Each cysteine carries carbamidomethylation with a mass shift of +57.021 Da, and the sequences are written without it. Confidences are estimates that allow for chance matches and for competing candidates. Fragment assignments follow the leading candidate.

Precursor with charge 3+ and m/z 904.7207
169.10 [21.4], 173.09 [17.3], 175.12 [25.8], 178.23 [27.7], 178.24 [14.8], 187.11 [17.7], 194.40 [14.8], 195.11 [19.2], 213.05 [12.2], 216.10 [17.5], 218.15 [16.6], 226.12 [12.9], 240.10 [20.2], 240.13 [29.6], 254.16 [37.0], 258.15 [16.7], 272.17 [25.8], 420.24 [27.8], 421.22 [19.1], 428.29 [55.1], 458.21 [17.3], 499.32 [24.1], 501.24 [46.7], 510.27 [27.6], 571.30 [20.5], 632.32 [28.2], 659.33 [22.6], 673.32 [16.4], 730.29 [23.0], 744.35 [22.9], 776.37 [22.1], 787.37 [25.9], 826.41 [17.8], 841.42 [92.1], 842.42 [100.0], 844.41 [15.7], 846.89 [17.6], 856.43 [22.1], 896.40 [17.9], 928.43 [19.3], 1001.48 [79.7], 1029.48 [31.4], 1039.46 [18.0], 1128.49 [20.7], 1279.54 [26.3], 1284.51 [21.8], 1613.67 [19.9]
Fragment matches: 175.12 is y1; 510.27 is y4; 776.37 is y6; 1001.48 is y8; 501.24 is y8(2+); 458.21 is b3; 571.30 is b4; 787.37 is b6; 1029.48 is b8; 1613.67 is b14-H3PO4
First choice: DRWITDNQDS(ph)ADVDPQEHSFTR 0.90
Modifications: phosphorylation on S10; Molecular formula: C110H163N34O45P; Calculated mass: 2711.1249 Da; Matched intensity: 25%; Species: Mus musculus; Precursor neutral mass: 2711.140 Da

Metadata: Derived from Mus musculus. Experimental condition: strain: C57; material: sensorimotor cortex homogenate; treatment: monomeric alpha-synuclein (control); time: 3 months post-injection; extract: phosphopeptide enrichment (PolyMAC). Proteins were proteolysed with trypsin. Tandem mass spectra were obtained on Orbitrap Fusion Lumos by means of HCD fragmentation.